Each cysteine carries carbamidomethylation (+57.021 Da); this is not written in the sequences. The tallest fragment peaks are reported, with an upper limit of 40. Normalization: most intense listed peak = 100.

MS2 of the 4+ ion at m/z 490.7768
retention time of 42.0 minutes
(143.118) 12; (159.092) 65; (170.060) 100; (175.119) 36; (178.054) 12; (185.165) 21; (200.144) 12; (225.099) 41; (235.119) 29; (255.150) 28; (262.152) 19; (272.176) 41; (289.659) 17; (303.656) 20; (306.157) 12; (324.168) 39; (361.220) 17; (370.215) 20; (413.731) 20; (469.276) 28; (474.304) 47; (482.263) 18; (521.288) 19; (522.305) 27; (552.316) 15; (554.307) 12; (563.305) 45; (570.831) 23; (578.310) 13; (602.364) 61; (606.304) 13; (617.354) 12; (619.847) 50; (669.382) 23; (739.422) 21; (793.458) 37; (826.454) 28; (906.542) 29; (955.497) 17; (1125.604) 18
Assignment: WIVSHVLGLESHQLVSR, confident
Modified residues: none
Elemental formula: C89H142N26O24
Theoretical neutral mass: 1959.0690 Da
Backbone bonds with an ion: 13 of 16
Protein match: Release factor glutamine methyltransferase (prmC, A0A0S4KKZ5)
Species: Candidatus Nitrospira
Measured neutral mass: 1959.078 Da
Assignments: 175.119: y1, 262.152: y2, 361.220: y3, 474.304: y4, 602.364: y5, 739.422: y6, 370.215: y6²⁺, 826.454: y7, 413.731: y7²⁺, 955.497: y8, 1125.604: y10, 563.305: y10²⁺, 619.847: y11²⁺, 669.382: y12²⁺, 521.288: y14³⁺, 554.307: y15³⁺, 272.176: a2, 225.099: SH internal, 306.157: VSH-H2O internal, 324.168: VSH internal, 159.092: imm. W

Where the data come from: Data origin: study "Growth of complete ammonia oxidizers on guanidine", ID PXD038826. Species sampled: Candidatus Nitrospira inopinata. The digestion used trypsin. MS2 spectra: HCD, acquired on Q Exactive HF.